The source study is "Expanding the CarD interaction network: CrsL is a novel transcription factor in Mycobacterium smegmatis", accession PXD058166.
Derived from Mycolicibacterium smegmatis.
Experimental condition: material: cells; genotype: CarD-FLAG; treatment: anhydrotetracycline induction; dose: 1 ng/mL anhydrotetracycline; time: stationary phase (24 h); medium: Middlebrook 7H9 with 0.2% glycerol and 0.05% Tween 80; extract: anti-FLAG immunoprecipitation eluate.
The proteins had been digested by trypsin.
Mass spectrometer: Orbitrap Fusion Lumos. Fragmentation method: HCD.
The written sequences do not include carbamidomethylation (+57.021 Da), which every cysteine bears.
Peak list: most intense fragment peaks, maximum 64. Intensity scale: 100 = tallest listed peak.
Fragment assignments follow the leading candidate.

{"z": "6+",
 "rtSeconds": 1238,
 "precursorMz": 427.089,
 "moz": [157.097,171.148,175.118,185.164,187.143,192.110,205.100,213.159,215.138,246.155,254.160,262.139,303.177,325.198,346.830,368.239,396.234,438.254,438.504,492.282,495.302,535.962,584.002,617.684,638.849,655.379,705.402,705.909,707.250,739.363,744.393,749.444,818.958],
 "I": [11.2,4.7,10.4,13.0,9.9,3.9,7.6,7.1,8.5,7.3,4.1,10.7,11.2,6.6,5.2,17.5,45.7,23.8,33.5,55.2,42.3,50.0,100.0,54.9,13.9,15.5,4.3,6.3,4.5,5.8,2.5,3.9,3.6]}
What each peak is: 175.118: y1 | 185.164: int VI-CO | 187.143: int IT-CO | 192.110: y3^2 | 213.159: int VI | 215.138: int IT | 246.155: y2 | 254.160: b2 | 325.198: b3 | 368.239: a4 | 396.234: b4 | 438.254: y12^3 | 495.302: b5 | 584.002: y16^3 | 617.684: y17^3 | 655.379: y18^3 | 705.402: y13^2 | 705.909: y13^2 13C | 749.444: y7
Top candidate: RPAAVVITPSRPVNPPRPVVAHAR
Confidence: high, 99%
Theoretical neutral mass: 2556.4877 Da | Bonds covered: 13 of 23 | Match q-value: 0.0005 | Measured neutral mass: 2556.490 Da | Order taken from the database: R1-P2, P9-R11, V13-R17, P18-A21